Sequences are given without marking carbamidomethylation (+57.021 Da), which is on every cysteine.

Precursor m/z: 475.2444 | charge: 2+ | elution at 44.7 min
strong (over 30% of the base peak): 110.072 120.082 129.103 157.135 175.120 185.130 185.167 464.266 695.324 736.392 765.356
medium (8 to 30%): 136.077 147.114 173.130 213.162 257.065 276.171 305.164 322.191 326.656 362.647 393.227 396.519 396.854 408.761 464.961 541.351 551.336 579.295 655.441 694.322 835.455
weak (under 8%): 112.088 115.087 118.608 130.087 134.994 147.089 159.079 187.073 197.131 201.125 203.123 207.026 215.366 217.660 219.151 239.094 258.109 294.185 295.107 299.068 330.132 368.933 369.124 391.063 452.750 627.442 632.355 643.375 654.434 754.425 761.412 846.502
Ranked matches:
1. ALADDAAFR, 99%
Mods: none | Monoisotopic mass: 948.4665 Da | Precursor error: +8.2 ppm | Taxon: Homo sapiens | Measured neutral mass: 948.474 Da | Stretches of unproven order: A1-L2
Fragment annotation: imm(R-NH3) at 112.088; imm(F) at 120.082; a2 at 157.135; internal-AD-CO at 159.079; y1 at 175.120; b2 at 185.130; internal-AD at 187.073; internal-DAA at 258.109; y2-NH3 at 305.164; y2 at 322.191; y3 at 393.227; y4 at 464.266; y5 at 579.295; y6 at 694.322; y7 at 765.356

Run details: Biological source: Homo sapiens. Precursor fragmentation: HCD.